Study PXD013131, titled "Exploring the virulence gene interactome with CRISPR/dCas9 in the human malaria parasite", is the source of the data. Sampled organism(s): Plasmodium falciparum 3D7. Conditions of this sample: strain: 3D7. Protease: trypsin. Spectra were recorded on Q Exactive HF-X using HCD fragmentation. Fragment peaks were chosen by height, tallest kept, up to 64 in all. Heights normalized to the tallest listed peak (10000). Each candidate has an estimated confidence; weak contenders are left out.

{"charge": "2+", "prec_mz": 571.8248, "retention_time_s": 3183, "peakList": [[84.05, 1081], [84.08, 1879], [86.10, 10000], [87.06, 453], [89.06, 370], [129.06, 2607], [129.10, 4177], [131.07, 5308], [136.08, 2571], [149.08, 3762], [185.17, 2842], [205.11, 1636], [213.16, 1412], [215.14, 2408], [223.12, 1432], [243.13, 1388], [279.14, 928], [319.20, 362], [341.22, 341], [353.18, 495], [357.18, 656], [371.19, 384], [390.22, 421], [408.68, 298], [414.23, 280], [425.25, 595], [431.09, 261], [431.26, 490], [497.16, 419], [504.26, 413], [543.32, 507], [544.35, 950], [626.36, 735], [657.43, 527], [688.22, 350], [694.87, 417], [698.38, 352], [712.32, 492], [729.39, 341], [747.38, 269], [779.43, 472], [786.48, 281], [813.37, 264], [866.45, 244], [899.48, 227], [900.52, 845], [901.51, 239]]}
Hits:
#1 LENEIINIGK | 0.99
Mods: none
Formula: C50H87N13O17
Monoisotopic mass: 1141.6343 Da
Error: +0.7 ppm
Explained intensity: 45%
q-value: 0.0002
Source protein: Succinyl-CoA ligase, putative (PF3D7_1437700, Q8IL89)
Location: 146-155
Species: Plasmodium falciparum
Ions assigned: y4 (431.26) | y5 (544.35) | y6 (657.43) | y7 (786.48) | y8 (900.52) | b2 (243.13) | b3 (357.18) | y1-H2O (129.10) | y4-NH3 (414.23) | a2 (215.14) | internal-IIN (341.22) | E-H2O immonium (84.05) | K-NH3 immonium (84.08) | L/I immonium (86.10) | N immonium (87.06)